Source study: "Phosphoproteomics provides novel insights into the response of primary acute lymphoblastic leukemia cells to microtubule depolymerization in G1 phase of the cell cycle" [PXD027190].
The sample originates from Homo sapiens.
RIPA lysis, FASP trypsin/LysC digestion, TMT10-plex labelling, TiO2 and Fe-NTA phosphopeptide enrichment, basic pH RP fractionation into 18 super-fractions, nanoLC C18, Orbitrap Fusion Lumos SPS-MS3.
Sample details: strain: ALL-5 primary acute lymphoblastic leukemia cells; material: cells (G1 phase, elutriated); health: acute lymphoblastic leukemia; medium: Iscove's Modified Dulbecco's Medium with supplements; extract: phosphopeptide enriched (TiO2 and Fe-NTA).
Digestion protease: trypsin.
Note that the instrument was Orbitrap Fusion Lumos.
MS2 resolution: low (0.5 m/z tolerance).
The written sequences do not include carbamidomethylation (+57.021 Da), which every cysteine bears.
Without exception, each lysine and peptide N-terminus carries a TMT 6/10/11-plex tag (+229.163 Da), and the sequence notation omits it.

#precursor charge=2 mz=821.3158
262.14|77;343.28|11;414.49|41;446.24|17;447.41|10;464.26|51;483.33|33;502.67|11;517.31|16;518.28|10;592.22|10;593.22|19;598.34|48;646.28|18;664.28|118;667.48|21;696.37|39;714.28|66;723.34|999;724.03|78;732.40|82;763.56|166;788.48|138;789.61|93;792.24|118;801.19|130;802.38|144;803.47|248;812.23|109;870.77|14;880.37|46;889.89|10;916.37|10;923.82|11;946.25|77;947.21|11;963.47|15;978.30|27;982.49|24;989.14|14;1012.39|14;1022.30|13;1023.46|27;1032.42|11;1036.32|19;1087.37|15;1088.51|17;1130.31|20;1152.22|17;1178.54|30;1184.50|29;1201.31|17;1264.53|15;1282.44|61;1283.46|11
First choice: LAS[Phospho]DS[Phospho]DAESDSR
Match confidence: very high, 99%
Mods: phosphorylation on S3 and phosphorylation on S5; Elemental formula: C55[13C]4H99N16[15N]O33P2; Theoretical neutral mass: 1640.6171 Da; Precursor mass error: -0.0 ppm; Cleavages seen: 5 of 11; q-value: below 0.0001; Order not shown by the fragments: L1-A2, S3-D4, S5-D6, A7-E8, S9-D10, S11-R12
Assigned peaks: 262.14 y2, 464.26 y4, 664.28 y6, 946.25 y8, 414.49 b2, 696.37 b4, 978.30 b6, 1178.54 b8, 963.47 y9-98, 1130.31 y10-98, 483.33 b3-98, 598.34 b4-98, 880.37 b6-98, 812.23 precursor-18^2+, 947.21 y8 iso1